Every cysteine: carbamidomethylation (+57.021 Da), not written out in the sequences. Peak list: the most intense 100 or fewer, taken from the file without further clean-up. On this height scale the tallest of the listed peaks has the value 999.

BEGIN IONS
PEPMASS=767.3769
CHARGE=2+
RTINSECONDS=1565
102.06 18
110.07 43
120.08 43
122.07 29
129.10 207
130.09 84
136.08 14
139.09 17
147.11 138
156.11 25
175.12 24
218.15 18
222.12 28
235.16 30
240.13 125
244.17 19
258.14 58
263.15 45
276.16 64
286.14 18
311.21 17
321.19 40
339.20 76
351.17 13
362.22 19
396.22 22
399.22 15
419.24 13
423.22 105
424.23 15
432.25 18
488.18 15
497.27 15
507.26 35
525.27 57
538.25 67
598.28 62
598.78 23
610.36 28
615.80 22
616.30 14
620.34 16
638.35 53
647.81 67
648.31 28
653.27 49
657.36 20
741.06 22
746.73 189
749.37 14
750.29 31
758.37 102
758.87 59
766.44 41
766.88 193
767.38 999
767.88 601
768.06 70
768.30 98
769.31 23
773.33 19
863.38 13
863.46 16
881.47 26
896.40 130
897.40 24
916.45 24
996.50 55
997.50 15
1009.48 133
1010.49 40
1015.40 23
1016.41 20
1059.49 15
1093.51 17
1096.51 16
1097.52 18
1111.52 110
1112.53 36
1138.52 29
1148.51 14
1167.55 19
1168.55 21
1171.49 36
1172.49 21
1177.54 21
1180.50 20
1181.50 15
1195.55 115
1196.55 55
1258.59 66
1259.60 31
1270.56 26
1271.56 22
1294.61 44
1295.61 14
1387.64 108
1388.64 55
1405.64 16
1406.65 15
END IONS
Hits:
1. (-17.03)-QKVGELKDDDFEK, 0.99
Mods: cyclisation to pyroglutamate on the N-terminus; Chemical formula: C67H104N16O25; Matched intensity: 75%; Cleavages seen: 10 of 12; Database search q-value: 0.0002; From protein: Dual specificity mitogen-activated protein kinase kinase 1 (MAP2K1, Q02750); Residues: 58-70
Annotated peaks:
102.06: immonium E
120.08: immonium F
129.10: y1-H2O
130.09: y1-NH3
147.11: y1
222.12: b2-H2O
240.13: b2
258.14: y2-H2O
276.16: y2
286.14: int VGE
311.21: a3
321.19: b3-H2O
339.20: b3
396.22: b4
399.22: int VGEL
423.22: y3
424.23: y3 iso1
497.27: a5
507.26: b5-H2O
525.27: b5
538.25: y4
598.28: y10++
598.78: y10++ iso1
610.36: a6
620.34: b6-H2O
638.35: b6
647.81: y11++
648.31: y11++ iso1
750.29: y6-H2O
758.37: precursor-H2O++
758.87: precursor-H2O++ iso1
767.38: precursor++
767.88: precursor++ iso1
863.46: b8-H2O
881.47: b8
896.40: y7
897.40: y7 iso1
996.50: b9
997.50: b9 iso1
1009.48: y8
1010.49: y8 iso1
1093.51: b10-H2O
1111.52: b10
1112.53: b10 iso1
1138.52: y9
1177.54: y10-H2O
1195.55: y10
1196.55: y10 iso1
1258.59: b11
1259.60: b11 iso1
1294.61: y11
1295.61: y11 iso1
1387.64: b12
1388.64: b12 iso1

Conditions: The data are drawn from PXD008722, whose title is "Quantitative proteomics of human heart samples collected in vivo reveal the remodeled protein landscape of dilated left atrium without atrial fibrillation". Species: Homo sapiens. Sample details: material: right atrium biopsy; clinical group: mitral valve regurgitation; fraction: 7. Digested with trypsin. Instrument: Q Exactive; fragmentation: HCD.